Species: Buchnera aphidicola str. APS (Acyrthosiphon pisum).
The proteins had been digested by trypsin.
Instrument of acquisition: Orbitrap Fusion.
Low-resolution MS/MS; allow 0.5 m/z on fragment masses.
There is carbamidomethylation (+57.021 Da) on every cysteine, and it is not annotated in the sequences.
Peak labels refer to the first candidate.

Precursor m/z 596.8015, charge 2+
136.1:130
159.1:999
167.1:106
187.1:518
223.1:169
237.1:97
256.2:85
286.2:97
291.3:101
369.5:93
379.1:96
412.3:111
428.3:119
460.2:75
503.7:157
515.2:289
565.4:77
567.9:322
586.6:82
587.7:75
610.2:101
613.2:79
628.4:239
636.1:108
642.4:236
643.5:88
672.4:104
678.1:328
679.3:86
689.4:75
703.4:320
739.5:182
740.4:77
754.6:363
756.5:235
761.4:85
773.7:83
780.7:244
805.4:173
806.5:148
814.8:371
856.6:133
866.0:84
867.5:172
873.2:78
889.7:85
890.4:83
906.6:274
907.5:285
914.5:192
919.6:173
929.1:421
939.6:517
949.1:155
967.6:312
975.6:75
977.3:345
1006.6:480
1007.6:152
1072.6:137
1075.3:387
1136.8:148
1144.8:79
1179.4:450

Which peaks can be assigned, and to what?
y3 +GSK 291.3
y4 +H 428.3
y5 +S 515.2
y6 +I 628.4
y7 +Q 756.5
y8 +Y 919.6
y8^2+ 460.2
y9 +S 1006.6
y9^2+ 503.7
b2 +SV 187.1
b5 +SYQ 565.4
b3-H2O 256.2
a2 159.1
imm Y 136.1
y9 isotope 1007.6

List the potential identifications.
SVSYQISHGSK (0.99)

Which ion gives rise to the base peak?
The ion observed at m/z 159.1 is a2. It represents the first 2 residues (SV), charge 1+, minus CO.